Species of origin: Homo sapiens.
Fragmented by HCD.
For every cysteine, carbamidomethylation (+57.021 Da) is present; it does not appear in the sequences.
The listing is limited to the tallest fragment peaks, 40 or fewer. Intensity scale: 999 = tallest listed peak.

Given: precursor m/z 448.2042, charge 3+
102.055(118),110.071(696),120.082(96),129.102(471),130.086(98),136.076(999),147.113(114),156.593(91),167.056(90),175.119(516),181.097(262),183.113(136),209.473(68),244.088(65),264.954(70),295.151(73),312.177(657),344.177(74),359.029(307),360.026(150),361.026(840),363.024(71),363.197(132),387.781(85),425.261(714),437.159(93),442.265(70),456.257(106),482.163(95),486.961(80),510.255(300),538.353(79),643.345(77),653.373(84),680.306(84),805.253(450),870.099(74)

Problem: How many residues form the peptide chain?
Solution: Its length is 10 residues.

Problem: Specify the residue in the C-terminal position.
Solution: Arginine, symbol R.

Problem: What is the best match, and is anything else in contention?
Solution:
1. YCHDNN[+0.9840]IIHR, probability 0.95
2. YCHDN[+0.9840]NIIHR, probability 0.05
Localization is not certain.

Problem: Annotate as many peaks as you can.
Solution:
  110.071 imm(H)
  136.076 imm(Y)
  156.593 y2++
  175.119 y1+
  295.151 y2-NH3+
  312.177 y2+
  425.261 y3+
  482.163 internal HDNN[+0.9840]
  510.255 y8++
  653.373 y5+
  805.253 b6+

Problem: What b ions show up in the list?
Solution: b6.

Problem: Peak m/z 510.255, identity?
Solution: That's y8++ at m/z 510.255, in other words the last 8 residues (HDNNIIHR), charge 2+.

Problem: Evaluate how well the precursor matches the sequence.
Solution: The theoretical value, m/z 448.2034, yields a relative error of +1.7 ppm.